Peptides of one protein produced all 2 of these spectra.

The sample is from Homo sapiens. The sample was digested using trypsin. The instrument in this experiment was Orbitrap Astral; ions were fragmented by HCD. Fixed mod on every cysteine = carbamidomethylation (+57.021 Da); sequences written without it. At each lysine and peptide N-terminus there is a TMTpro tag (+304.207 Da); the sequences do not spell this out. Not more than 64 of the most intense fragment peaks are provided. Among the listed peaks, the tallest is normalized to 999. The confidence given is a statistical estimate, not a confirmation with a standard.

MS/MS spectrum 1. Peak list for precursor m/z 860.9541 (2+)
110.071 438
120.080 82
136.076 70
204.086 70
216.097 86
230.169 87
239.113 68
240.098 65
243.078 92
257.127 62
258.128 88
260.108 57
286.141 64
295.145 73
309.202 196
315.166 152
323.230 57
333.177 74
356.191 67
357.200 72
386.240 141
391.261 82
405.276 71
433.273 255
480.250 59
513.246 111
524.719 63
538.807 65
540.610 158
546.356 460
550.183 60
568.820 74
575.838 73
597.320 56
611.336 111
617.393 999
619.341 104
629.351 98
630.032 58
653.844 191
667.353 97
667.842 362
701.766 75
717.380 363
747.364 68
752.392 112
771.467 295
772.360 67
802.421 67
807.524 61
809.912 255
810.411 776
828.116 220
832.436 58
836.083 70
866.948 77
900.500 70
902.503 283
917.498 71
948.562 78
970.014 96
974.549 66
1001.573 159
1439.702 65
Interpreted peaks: 333.177: y3 +QSV; 433.273: b1 +Q; 546.356: b2 +L; 617.393: b3 +A; 771.467: b5 +PG; 902.503: b6 +M; 1001.573: b7 +V; 315.166: y3-H2O; 405.276: a1; 356.191: internal VQQ; 513.246: internal PGMVQ
Sequence: QLAPGMVQQMQSV - 0.99

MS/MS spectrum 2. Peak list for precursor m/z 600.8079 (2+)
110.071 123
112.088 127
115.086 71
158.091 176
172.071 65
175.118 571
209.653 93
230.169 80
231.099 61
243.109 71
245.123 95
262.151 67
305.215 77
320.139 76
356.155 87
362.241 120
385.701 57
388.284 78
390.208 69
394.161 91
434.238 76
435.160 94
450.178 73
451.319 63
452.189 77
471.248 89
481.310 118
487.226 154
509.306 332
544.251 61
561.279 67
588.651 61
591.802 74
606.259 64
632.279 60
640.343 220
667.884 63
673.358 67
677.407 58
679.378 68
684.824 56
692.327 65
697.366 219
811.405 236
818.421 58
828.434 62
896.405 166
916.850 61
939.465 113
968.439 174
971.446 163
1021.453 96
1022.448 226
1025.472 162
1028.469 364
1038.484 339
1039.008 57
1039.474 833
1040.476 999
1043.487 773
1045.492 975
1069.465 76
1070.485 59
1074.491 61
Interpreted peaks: 175.118: y1 +R; 262.151: y2 +S; 390.208: y3 +Q; 561.279: y5 +GN; 692.327: y6 +M; 362.241: b1 +G; 509.306: b2 +F; 640.343: b3 +M; 697.366: b4 +G; 811.405: b5 +N; 939.465: b6 +Q; 158.091: y1-NH3; 245.123: y2-NH3; 487.226: y4-NH3; 544.251: y5-NH3; 481.310: a2; 591.802: precursor-H2O(2+); 450.178: internal FMGN; 112.088: imm. R-NH3; 305.215: intact tag
Sequence: GFMGNQSR - 0.99

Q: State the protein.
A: DnaJ homolog subfamily A member 2 (DNAJA2, O60884).

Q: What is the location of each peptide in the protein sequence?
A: GFMGNQSR (98-105), QLAPGMVQQMQSV (173-185).

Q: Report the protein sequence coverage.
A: Out of 412 residues, 21; that is 5%.